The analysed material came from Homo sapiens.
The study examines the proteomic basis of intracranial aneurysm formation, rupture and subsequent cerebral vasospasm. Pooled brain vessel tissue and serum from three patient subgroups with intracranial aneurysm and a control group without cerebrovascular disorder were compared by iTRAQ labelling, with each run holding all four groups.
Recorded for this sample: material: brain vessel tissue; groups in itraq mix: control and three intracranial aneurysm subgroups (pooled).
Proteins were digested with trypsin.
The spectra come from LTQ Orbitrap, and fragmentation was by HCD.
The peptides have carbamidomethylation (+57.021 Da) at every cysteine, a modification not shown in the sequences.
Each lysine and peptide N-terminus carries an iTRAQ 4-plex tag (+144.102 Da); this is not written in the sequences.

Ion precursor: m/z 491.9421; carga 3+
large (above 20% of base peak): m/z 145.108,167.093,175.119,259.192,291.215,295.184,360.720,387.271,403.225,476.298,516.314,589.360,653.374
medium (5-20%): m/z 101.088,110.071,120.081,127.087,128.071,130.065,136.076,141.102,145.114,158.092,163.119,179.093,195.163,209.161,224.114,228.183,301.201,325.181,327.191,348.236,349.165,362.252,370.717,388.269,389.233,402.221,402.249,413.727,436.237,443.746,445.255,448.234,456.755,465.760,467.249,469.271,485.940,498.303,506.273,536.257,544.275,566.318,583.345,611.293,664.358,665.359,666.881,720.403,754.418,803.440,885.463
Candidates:
1. KGDMTHELVR 99%
PTMs: only the fixed ones | Molecular formula: C57[13C]6H108N18[15N]2O18S | Calculated mass: 1472.8013 Da | Error: +2.1 ppm | Source protein: Tensin-1 (TNS1, Q9HBL0)
Marked peaks:
175.12: y_1
387.27: y_3
516.31: y_4
653.37: y_5
327.19: y_5(2+)
754.42: y_6
885.46: y_7
589.36: b_3
295.18: b_3(2+)
544.28: b_7(2+)
158.09: y_1-NH3
498.30: y_4-H2O
803.44: b_5-H2O
402.22: b_5-H2O(2+)
485.94: parent-H2O(3+)
110.07: immonium H
145.11: tag ion